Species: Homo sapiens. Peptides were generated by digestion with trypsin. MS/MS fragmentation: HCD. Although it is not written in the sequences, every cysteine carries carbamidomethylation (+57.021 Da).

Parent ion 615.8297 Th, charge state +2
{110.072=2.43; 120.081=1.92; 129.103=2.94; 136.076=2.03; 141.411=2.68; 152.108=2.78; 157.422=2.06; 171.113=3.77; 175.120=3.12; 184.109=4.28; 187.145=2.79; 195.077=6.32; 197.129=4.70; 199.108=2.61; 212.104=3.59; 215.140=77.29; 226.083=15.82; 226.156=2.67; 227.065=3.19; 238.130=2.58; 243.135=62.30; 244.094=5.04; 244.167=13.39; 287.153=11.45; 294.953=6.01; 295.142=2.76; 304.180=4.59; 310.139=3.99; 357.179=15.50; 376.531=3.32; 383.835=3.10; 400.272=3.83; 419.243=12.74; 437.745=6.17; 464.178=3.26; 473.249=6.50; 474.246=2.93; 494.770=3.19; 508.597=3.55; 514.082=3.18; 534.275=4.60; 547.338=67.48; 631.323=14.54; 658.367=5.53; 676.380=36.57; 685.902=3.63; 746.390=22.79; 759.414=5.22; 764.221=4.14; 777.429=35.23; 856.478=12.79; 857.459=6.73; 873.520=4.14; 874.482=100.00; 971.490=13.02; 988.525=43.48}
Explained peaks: {"244.167": "y2", "400.272": "y3", "547.338": "y4", "676.380": "y5", "777.429": "y6", "874.482": "y7", "437.745": "y7²⁺", "988.525": "y8", "494.770": "y8²⁺", "243.135": "b2", "357.179": "b3", "129.103": "y1-H2O", "226.156": "y2-H2O", "658.367": "y5-H2O", "759.414": "y6-H2O", "856.478": "y7-H2O", "857.459": "y7-NH3", "215.140": "a2", "171.113": "int PT-CO", "184.109": "int NP-CO", "199.108": "int PT", "212.104": "int NP", "226.083": "int EN-H2O", "244.094": "int EN", "304.180": "int FR", "631.323": "int PTEFR", "120.081": "F immonium"}
Top hit: LENPTEFRPK, probability 99%
Modifications: none
Formula: C55H87N15O17
Error: +3.6 ppm
Cleavages seen: 7 of 9
Taxon: Homo sapiens
Measured neutral mass: 1229.645 Da
Order not shown by the fragments: L1-E2, P9-K10